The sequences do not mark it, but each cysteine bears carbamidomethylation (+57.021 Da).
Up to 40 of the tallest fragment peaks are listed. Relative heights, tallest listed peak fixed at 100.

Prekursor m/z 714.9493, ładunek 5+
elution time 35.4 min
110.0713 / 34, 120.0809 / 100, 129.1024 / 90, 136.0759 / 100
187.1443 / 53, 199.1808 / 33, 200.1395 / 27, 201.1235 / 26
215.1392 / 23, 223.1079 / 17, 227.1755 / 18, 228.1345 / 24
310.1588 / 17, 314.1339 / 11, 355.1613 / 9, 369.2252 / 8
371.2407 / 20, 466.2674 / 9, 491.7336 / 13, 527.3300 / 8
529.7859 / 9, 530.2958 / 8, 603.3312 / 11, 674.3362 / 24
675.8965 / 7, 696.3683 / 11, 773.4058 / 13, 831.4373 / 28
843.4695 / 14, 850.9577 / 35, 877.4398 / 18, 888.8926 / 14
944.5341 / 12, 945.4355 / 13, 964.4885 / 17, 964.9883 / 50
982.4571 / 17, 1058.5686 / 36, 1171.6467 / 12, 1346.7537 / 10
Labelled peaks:
y(4)	466.2674
y(5)	603.3312
y(7)	831.4373
y(9)	1058.5686
y(9)^2	529.7859
y(10)	1171.6467
b(6)	674.3362
b(7)	773.4058
y(1)-H2O	129.1024
int. TL-CO	187.1443
int. NI-CO	200.1395
int. IS	201.1235
int. TL	215.1392
int. NI	228.1345
imm. H	110.0713
imm. F	120.0809
imm. Y	136.0759
Suggested sequence: STLKEDVGDEGEEEKEFISYNINIDIHYGVK
Probability correct: 90%
Close rivals: none found
Modifications: none
Formula: C157H240N38O57
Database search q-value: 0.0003
Protein: Cytoplasmic dynein 1 heavy chain 1 (DYNC1H1, Q14204)
Residues: 82-112
Organism: Homo sapiens
Order not shown by the fragments: S1-D6, G8-N21, N23-I24, D25-I26, Y28-K31

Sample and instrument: The sample under study is from Homo sapiens. The digestion used trypsin. Fragmentation mode: HCD.